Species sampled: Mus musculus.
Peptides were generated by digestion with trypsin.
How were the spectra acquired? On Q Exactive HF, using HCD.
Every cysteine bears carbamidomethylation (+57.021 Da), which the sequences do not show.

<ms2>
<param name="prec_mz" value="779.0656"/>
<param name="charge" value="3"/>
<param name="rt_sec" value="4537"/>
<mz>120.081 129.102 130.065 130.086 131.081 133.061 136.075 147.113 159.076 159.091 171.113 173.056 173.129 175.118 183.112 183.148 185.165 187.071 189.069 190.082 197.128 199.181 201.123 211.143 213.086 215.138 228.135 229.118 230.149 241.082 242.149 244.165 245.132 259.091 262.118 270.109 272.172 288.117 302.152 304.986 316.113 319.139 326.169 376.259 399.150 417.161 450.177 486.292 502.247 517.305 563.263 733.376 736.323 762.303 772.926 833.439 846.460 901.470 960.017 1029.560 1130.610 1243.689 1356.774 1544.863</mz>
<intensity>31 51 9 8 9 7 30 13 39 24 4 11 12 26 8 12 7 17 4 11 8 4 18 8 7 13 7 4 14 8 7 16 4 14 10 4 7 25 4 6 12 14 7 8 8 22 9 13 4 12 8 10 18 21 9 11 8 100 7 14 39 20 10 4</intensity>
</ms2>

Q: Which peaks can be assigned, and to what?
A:
120.081	imm(F)
131.081	a2
159.076	b2
175.118	y1
187.071	int GE
189.069	int GM
197.128	int IT-H2O
215.138	int IT
228.135	int IN
230.149	int TK
241.082	int EE-H2O
245.132	int ML
259.091	int EE
262.118	int NF
270.109	b3-H2O
288.117	b3
302.152	int GML
316.113	int GEE
319.139	int NFG
399.150	b4-H2O
417.161	b4
450.177	int NFGM
517.305	y5
733.376	y7
772.926	y15²⁺
846.460	y16²⁺
901.470	y9
960.017	y18²⁺
1029.560	y10
1130.610	y11
1243.689	y12
1356.774	y13
1544.863	y15

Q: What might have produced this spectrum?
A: {"TGEEINFGMLITKPASEGATLR": "99%"}

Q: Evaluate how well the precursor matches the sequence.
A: Theoretical m/z = 779.0703, thus error = -6.0 ppm.